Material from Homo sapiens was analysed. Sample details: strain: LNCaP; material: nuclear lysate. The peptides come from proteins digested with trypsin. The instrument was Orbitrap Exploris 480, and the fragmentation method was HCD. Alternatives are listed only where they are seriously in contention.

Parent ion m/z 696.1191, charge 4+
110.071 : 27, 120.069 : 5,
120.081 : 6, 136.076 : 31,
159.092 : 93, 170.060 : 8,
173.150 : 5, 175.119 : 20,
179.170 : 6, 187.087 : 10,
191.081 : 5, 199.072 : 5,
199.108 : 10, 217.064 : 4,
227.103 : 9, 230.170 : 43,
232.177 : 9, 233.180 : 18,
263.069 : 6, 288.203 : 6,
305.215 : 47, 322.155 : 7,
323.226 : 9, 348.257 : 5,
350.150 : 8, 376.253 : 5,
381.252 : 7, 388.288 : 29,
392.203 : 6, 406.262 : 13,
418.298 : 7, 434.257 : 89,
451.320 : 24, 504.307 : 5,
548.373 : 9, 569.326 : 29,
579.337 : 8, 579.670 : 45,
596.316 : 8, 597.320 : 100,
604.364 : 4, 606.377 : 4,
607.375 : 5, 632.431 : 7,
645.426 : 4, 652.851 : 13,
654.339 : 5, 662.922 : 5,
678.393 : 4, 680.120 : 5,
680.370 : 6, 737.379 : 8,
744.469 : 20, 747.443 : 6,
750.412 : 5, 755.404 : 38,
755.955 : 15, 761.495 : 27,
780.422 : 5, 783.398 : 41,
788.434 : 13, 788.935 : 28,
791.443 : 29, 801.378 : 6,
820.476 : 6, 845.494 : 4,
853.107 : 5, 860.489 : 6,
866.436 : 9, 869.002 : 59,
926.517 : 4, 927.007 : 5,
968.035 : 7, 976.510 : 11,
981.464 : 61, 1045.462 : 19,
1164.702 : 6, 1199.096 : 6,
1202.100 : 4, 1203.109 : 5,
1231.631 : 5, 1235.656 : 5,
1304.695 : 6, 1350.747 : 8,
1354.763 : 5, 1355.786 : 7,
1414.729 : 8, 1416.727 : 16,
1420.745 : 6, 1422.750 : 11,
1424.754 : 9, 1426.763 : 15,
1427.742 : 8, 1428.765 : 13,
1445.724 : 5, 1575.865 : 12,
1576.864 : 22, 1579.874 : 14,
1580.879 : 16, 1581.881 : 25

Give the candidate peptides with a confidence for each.
  [TMTpro]-EYWM[Oxidation]DPEGEMK[TMTpro]PGRK[TMTpro] | 0.99

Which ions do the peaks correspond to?
- 451.32: y1
- 761.50: y4
- 381.25: y4 2+
- 662.92: y6 2+
- 755.96: y8 2+
- 504.31: y8 3+
- 820.48: y9 2+
- 869.00: y10 2+
- 579.67: y10 3+
- 926.52: y11 2+
- 434.26: b1
- 597.32: b2
- 783.40: b3
- 1045.46: b5
- 744.47: y4-NH3
- 747.44: y8-NH3 2+
- 860.49: y10-NH3 2+
- 866.44: b4-CH4SO
- 981.46: b5-CH4SO
- 406.26: a1
- 569.33: a2
- 755.40: a3
- 680.12: precursor-CH4SO 4+
- 199.11: PE-CO internal
- 227.10: PE internal
- 263.07: M[Oxidation]D internal
- 322.16: YW-CO internal
- 350.15: YW internal
- 750.41: GEMK[TMTpro] internal
- 976.51: PEGEMK[TMTpro] internal
- 136.08: imm(Y)
- 159.09: imm(W)
- 305.22: intact tag
- 680.37: precursor-CH4SO 4+ M+1

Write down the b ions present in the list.
b1, b2, b3 and b5.